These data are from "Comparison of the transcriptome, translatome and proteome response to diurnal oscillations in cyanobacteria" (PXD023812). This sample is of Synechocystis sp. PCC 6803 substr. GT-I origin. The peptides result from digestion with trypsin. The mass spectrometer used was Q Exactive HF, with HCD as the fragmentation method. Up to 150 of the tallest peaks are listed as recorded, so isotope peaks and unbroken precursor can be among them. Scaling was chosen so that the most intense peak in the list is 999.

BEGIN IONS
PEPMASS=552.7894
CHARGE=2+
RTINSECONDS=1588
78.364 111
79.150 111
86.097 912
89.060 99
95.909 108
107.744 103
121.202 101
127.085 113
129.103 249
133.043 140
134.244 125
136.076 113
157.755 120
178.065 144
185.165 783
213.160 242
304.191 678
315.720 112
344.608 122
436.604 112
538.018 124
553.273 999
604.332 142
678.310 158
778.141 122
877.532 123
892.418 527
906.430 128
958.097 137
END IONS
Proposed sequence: LVC(cam)QALSEGK
Confidence: uncertain
Interpreted peaks: imm. L/I 86.097 | y1-18 129.103 | imm. C(cam) 133.043 | a2 185.165 | b2 213.160 | y6 604.332 | y8 892.418